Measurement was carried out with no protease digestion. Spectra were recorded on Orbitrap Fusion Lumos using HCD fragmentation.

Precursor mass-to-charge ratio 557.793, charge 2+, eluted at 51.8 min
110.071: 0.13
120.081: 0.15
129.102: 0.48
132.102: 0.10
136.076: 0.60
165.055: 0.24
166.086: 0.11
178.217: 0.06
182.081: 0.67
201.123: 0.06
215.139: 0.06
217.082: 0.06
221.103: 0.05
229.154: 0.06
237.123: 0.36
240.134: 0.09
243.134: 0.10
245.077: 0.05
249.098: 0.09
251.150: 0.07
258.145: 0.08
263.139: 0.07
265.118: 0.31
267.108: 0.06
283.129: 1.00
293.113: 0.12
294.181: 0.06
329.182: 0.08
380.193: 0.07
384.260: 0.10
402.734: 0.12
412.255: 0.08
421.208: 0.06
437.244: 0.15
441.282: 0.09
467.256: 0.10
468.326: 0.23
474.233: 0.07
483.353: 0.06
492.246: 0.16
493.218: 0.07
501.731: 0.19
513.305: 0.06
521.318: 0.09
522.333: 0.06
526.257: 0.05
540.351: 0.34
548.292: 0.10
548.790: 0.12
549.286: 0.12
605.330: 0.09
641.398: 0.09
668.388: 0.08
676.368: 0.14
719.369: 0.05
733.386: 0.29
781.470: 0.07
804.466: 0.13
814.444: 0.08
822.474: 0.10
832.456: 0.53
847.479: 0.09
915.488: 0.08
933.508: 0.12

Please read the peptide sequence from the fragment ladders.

With m/z 557.793 and charge 2+, the precursor has a neutral mass of 1113.571 Da.

Take water plus a proton (19.018) as the start and read the y series from the C-terminus:
y1 182.081: +163.063 = Y
y2 283.129: +101.048 = T
y 822.474: +539.345 = residues left unassigned
The last y ion falls 292.10 short of MH+, which corresponds to perhaps E + Y (order unknown)

From a start of one proton (1.007), the b ions read from the N-terminal end:
b2 293.113: +292.106 = perhaps E + Y (order unknown)
b3 421.208: +128.095 = K
b4 492.246: +71.038 = A
b5 605.330: +113.084 = L/I
b6 676.368: +71.038 = A
b7 733.386: +57.018 = G
b8 832.456: +99.070 = V
b9 933.508: +101.052 = T
What is left from the last b ion to MH+ less water: 163.06 = Y

That gives <gap 292.106>KALAGVTY; these steps do not settle the rest. Read L as L or I.

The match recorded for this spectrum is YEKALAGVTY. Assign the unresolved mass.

The gap of 292.106 is YE, calculated 292.106.
Peptide mass: 1113.571 Da (calculated).

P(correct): 0.99
Annotated peaks:
182.081 → y1
283.129 → y2
822.474 → y8
293.113 → b2
421.208 → b3
492.246 → b4
605.330 → b5
676.368 → b6
733.386 → b7
832.456 → b8
933.508 → b9
467.256 → b9++
804.466 → y8-H2O
402.734 → y8-H2O++
474.233 → b4-H2O
814.444 → b8-H2O
915.488 → b9-H2O
265.118 → a2
548.790 → precursor-H2O++
201.123 → int. VT
240.134 → int. EK-H2O
258.145 → int. EK
329.182 → int. EKA
384.260 → int. KALA
136.076 → imm Y